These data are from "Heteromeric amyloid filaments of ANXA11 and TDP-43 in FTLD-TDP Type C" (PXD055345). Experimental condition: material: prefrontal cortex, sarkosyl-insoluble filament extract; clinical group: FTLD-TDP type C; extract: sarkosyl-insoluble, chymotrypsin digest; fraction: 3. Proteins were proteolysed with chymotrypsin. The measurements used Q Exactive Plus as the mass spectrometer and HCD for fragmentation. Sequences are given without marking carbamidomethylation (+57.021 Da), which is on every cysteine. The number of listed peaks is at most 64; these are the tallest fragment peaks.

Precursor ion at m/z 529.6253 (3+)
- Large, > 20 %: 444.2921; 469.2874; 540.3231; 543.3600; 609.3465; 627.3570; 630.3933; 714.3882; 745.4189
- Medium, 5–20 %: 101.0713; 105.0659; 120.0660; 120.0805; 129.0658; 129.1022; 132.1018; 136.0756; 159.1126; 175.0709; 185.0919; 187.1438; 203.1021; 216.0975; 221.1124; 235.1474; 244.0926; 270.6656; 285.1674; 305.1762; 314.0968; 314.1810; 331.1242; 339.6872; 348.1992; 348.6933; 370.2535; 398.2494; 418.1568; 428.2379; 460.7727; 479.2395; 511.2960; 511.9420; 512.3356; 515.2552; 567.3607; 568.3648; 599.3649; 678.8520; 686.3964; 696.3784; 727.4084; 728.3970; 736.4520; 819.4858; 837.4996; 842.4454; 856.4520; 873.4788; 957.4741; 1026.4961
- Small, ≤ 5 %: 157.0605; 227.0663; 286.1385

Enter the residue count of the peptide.
A total of 15 residues.

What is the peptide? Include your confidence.
RQIAASSQDSVGRVL (0.99)

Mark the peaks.
101.0713 [immonium Q], 132.1018 [y_1+], 157.0605 [internal SS-H2O], 175.0709 [internal SS], 216.0975 [internal SQ], 235.1474 [b_4++], 244.0926 [internal QD], 270.6656 [b_5++], 285.1674 [b_2+], 305.1762 [b_6-H2O++], 314.1810 [b_6++], 331.1242 [internal SQD], 348.6933 [b_7-H2O++], 370.2535 [a_3+], 398.2494 [b_3+], 418.1568 [internal SSQD], 428.2379 [y_8-H2O++], 444.2921 [y_4+], 469.2874 [b_4+], 479.2395 [b_9++], 540.3231 [b_5+], 543.3600 [y_5+], 599.3649 [a_6+], 609.3465 [b_6-H2O+], 627.3570 [b_6+], 630.3933 [y_6+], 678.8520 [b_13++], 686.3964 [a_7+], 696.3784 [b_7-H2O+], 714.3882 [b_7+], 727.4084 [y_7-H2O+], 745.4189 [y_7+], 842.4454 [b_8+], 856.4520 [y_8-NH3+], 873.4788 [y_8+], 957.4741 [b_9+], 1026.4961 [b_10-H2O+]

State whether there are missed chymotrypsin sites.
None.

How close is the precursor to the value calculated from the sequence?
The error is +0.3 ppm, given a calculated m/z of 529.6251.

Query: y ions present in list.
y1, y4, y5, y6, y7 and y8.